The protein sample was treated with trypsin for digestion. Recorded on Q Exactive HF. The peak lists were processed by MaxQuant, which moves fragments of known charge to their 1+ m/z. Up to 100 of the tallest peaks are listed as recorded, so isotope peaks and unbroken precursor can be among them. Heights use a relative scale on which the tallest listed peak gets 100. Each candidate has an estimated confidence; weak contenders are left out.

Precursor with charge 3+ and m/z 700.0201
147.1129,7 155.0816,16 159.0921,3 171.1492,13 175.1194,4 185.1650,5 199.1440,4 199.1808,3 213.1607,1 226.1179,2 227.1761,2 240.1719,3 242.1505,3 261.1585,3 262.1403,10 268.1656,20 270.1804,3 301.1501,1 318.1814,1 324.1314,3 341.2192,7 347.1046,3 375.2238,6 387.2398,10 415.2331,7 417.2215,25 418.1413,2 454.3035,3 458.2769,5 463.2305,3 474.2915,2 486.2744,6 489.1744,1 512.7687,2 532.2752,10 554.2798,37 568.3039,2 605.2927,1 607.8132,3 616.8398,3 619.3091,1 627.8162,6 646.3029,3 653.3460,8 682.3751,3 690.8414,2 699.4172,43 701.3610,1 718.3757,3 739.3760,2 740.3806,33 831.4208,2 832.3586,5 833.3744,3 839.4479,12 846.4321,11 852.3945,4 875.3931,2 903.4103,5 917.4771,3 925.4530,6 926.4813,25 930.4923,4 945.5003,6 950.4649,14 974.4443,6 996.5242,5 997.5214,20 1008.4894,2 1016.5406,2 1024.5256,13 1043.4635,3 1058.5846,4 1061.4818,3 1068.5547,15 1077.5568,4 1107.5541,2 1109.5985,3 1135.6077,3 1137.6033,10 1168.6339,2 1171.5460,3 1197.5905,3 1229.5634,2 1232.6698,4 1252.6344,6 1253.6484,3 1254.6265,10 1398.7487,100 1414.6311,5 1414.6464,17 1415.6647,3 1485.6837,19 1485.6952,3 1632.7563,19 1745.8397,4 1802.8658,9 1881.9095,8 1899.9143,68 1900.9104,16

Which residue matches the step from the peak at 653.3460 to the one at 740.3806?
The interval measures 87.0346 and matches serine (S), residue mass 87.0320.

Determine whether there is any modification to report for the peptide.
Yes. Reportable: carbamidomethylation on C8.

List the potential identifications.
VVPGLFAC(+57.02)GEAASVSVHGANR
Conf.: 99%

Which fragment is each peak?
155.0816: internal PG, 171.1492: a2, 175.1194: y1, 199.1440: b2, 261.1585: internal LF, 268.1656: internal PGL, 318.1814: internal GLF, 347.1046: internal C(+57.02)GE, 415.2331: internal PGLF, 417.2215: y4, 418.1413: internal AC(+57.02)GE, 486.2744: internal PGLFA, 554.2798: y5, 627.8162: y13 2+, 646.3029: internal PGLFAC(+57.02), 653.3460: y6, 740.3806: y7, 839.4479: y8, 926.4813: y9, 950.4649: y19 2+, 997.5214: y10, 1068.5547: y11, 1197.5905: y12, 1254.6265: y13, 1414.6464: y14, 1485.6837: y15, 1632.7563: y16, 1745.8397: y17, 1802.8658: y18, 1881.9095: y19-H2O, 1899.9143: y19, 1900.9104: y19 iso1

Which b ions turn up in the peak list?
b2.

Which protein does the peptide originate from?
Succinate dehydrogenase [ubiquinone] flavoprotein subunit, mitochondrial (SMACR_01605, A0A8S9A099), residues 433 to 453.

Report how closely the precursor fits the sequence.
The computed m/z is 700.0215; the error is therefore -1.9 ppm.